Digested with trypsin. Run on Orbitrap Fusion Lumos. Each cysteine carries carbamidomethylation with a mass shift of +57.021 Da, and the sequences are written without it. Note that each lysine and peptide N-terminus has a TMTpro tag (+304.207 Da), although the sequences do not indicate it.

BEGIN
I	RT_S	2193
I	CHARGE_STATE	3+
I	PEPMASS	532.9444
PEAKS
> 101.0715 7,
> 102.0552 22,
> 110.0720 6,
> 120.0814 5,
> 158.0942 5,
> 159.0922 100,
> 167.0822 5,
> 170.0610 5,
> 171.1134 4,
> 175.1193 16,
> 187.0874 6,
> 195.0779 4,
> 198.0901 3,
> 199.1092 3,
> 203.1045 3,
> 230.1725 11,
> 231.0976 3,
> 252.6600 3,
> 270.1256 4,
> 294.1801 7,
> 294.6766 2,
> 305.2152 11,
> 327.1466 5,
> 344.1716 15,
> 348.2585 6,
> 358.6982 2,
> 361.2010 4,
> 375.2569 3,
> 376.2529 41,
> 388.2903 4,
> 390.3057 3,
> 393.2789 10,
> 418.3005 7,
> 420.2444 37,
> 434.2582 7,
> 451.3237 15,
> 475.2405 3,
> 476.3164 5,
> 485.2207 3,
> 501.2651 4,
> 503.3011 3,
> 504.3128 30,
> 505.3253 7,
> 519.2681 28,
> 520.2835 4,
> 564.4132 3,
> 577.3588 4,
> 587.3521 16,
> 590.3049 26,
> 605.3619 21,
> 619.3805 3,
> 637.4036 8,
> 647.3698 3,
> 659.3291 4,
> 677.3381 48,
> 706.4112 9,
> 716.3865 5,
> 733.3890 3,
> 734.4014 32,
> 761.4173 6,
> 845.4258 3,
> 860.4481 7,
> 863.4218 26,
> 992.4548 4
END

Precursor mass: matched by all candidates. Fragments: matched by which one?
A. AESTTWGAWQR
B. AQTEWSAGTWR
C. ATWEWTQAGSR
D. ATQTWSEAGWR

Answer: B
Number of matched b and y ions: 2 for A, 11 for B, 2 for C and 6 for D.

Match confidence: 99%
Identified fragments: 101.0715: imm. Q, 102.0552: imm. E, 158.0942: y1-NH3+, 159.0922: imm. W, 175.1193: y1+, 203.1045: internal-TE-CO, 231.0976: internal-TE, 305.2152: tag ion, 344.1716: y2-NH3+, 348.2585: a1+, 361.2010: y2+, 376.2529: b1+, 476.3164: a2+, 504.3128: b2+, 519.2681: y4+, 577.3588: a3+, 587.3521: b3-H2O+, 590.3049: y5+, 605.3619: b3+, 659.3291: y6-H2O+, 677.3381: y6+, 706.4112: a4+, 716.3865: b4-H2O+, 734.4014: b4+, 863.4218: y7+, 992.4548: y8+